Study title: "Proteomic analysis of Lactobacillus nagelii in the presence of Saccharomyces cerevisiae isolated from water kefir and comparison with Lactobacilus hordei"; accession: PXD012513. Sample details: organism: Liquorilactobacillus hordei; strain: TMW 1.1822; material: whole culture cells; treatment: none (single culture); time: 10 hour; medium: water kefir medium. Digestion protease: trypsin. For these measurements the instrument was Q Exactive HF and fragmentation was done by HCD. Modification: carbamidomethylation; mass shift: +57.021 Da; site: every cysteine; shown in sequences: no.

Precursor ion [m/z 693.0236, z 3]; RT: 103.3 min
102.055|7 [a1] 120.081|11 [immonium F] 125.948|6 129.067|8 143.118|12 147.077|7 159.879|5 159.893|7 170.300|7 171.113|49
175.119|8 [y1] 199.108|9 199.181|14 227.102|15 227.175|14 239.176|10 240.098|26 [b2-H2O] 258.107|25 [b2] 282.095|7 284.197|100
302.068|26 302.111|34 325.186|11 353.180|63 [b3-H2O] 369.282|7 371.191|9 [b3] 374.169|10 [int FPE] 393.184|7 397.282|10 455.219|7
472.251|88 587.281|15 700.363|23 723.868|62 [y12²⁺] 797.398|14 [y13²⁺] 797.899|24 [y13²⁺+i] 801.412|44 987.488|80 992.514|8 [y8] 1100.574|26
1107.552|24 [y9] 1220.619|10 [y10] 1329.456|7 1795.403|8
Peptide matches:
- EQLIFPEIDFDDVNKVR (99%)
Molecular formula: C94H145N23O30
Error: -1.8 ppm
Intensity explained: 31%
Protein match: Large ribosomal subunit protein uL5 (rplE, A0A3S6QMI5)
Residues: 135-151
Organism: Liquorilactobacillus hordei
Measured neutral mass: 2076.049 Da
Order not shown by the fragments: E1-Q2, P6-E7, F10-V16